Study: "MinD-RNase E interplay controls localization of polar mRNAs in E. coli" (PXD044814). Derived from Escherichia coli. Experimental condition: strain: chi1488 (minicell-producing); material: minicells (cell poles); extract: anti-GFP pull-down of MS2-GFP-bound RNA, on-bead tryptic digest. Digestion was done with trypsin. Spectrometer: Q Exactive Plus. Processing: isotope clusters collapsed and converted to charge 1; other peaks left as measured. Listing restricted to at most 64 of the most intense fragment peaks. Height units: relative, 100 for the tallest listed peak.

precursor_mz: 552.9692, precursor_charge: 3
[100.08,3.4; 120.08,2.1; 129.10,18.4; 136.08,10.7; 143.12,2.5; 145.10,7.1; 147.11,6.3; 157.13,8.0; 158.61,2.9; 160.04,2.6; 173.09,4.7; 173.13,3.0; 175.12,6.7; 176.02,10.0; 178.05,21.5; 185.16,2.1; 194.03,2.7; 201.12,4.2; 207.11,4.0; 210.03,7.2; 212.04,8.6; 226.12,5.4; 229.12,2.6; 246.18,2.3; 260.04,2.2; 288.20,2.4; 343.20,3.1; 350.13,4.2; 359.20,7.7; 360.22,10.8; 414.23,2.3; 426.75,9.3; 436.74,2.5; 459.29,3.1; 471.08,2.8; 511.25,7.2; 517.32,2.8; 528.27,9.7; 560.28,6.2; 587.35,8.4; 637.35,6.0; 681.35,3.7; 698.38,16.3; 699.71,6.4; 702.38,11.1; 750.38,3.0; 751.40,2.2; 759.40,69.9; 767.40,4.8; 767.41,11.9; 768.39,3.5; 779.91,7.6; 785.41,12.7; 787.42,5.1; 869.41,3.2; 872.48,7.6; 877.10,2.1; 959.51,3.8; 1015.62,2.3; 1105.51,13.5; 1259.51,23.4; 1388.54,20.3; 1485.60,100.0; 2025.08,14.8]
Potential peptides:
#1 DKVANLGSLGDQVNVK, probability 99%
Modifications: none
Backbone bonds with an ion: 12 of 15
From protein: Large ribosomal subunit protein bL9 (rplI, P0A7R3)
Protein positions: 7-22
Protein's organism: Escherichia coli
Measured neutral mass: 1655.886 Da
Cleavage: one end was not made by the enzyme
Ions assigned: 129.10 = y1-H2O | 147.11 = y1 | 226.12 = b2-H2O | 246.18 = y2 | 343.20 = b3 | 360.22 = y3 | 414.23 = b4 | 436.74 = y8(2+) | 459.29 = y4 | 511.25 = b5-NH3 | 528.27 = b5 | 587.35 = y5 | 681.35 = b7-NH3 | 698.38 = b7 | 702.38 = y6 | 759.40 = y7 | 767.41 = b8-H2O | 768.39 = b8-NH3 | 785.41 = b8 | 872.48 = y8 | 959.51 = y9